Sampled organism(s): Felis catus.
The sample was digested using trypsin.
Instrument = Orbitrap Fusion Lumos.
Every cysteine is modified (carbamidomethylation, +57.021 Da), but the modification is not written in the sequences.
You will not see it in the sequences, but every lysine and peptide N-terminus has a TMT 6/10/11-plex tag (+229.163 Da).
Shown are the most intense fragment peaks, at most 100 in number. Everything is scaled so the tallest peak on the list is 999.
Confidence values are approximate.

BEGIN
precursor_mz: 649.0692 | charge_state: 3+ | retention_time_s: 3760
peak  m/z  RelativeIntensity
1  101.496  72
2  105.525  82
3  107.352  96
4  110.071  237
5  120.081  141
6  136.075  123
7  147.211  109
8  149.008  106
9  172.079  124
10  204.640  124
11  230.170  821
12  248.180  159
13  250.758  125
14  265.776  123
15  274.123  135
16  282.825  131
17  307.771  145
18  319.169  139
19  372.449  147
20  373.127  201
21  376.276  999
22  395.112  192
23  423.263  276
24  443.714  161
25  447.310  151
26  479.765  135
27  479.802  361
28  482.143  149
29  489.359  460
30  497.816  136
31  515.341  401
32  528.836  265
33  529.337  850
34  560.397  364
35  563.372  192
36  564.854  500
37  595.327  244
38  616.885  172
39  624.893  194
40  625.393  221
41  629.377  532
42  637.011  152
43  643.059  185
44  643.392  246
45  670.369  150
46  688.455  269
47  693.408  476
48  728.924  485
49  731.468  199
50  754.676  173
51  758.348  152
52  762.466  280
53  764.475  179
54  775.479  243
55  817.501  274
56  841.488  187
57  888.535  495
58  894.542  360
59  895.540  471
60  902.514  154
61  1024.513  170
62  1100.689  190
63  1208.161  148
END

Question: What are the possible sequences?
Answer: KEELVAEQAIK
P(correct): 0.85
Other candidates: KEELVAEQALK 0.10
The I/L forms fit the peaks equally well.

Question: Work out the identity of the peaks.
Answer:
ion	m/z
cleaved tag	230.17
y(1)	376.28
b(3)^2	423.26
b(4)^2	479.80
y(2)	489.36
b(5)^2	529.34
y(3)	560.40
b(6)^2	564.85
b(7)^2	629.38
p-NH3^3	643.39
y(4)	688.46
b(8)^2	693.41
b(9)^2	728.92
y(5)	817.50
y(6)	888.54
y(8)	1100.69

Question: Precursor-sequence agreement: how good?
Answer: Theoretical m/z 649.0694; mass error -0.3 ppm.

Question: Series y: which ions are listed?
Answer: y1, y2, y3, y4, y5, y6 and y8.

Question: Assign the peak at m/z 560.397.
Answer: The peak at m/z 560.397 is the ion y(3), which here means the last 3 residues (AIK), charge 1+.